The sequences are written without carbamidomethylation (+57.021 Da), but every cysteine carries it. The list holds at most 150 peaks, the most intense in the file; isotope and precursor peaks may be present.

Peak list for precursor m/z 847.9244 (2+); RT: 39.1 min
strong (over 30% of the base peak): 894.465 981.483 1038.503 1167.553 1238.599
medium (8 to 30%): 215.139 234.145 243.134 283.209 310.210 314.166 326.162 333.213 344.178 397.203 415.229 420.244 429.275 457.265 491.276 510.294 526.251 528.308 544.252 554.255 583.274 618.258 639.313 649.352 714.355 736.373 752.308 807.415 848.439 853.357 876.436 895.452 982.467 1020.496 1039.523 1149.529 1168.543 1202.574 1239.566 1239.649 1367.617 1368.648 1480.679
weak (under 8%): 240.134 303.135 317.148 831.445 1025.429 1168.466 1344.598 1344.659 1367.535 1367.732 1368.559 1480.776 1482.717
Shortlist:
1. LTLEAEGSSASSAASVSK (prob. 0.99)
Calculated monoisotopic mass: 1693.8370 Da
Precursor mass error: -1.6 ppm
Bond coverage: 14 of 17
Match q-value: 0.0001
From protein: Fibrinogen alpha chain (A0A8K9UN39)
Location: 233-250
Organism: Oncorhynchus mykiss
Neutral mass: 1693.834 Da
Matched peaks:
| m/z | ion |
|---|---|
| 1038.503 | y12 |
| 1238.599 | y14 |
| 1167.553 | y13 |
| 981.483 | y11 |
| 894.465 | y10 |
| 310.210 | b3-H2O |
| 215.139 | b2 |
| 420.244 | y4 |
| 243.134 | int(LE) |
| 807.415 | y9 |
| 234.145 | y2 |
| 510.294 | b5-H2O |
| 649.352 | y7 |
| 1367.617 | y15 |
| 736.373 | y8 |
| 1020.496 | y12-H2O |
| 1149.529 | y13-H2O |
| 714.355 | b7 |
| 457.265 | b4 |
| 491.276 | y5 |
| 333.213 | y3 |
| 528.308 | b5 |
| 876.436 | y10-H2O |

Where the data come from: The sample was prepared from Oncorhynchus mykiss. Digestion was done with trypsin. Spectrometer: TripleTOF 5600.